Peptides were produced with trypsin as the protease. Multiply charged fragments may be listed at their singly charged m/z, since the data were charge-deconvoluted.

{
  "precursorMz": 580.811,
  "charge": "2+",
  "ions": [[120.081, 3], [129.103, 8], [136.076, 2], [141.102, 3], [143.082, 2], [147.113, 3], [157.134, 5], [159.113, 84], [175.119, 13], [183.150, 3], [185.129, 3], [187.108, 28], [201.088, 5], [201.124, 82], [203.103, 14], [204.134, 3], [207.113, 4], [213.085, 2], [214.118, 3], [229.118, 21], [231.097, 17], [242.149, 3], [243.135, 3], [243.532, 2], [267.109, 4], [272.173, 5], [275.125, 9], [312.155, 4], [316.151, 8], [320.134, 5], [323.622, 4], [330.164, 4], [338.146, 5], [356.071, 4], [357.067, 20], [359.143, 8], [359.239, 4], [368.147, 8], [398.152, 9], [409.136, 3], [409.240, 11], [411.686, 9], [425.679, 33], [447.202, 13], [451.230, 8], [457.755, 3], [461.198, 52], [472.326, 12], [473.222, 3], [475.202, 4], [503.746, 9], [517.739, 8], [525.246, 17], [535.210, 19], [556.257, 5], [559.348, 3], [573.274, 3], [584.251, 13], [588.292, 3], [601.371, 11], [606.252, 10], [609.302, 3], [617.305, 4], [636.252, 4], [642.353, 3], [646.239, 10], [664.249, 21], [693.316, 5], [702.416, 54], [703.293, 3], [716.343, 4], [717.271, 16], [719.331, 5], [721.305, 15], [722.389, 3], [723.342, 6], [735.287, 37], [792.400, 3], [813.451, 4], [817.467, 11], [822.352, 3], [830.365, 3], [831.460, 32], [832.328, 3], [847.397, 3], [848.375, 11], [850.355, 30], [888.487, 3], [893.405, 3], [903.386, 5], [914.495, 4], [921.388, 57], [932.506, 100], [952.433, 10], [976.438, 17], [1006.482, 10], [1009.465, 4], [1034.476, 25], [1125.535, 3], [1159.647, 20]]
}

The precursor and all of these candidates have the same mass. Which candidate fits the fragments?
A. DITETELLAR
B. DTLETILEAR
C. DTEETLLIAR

It's A: DITETELLAR. Matched b and y ions stand at 9 for A, 5 for B and 3 for C.

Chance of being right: 99%
Fragment assignments: [(175.119, "y1"), (359.239, "y3"), (472.326, "y4"), (601.371, "y5"), (702.416, "y6"), (831.460, "y7"), (932.506, "y8"), (229.118, "b2"), (330.164, "b3"), (813.451, "y7-H2O"), (914.495, "y8-H2O"), (457.755, "y8-H2O++"), (312.155, "b3-H2O"), (201.124, "a2"), (473.222, "internal ETEL")]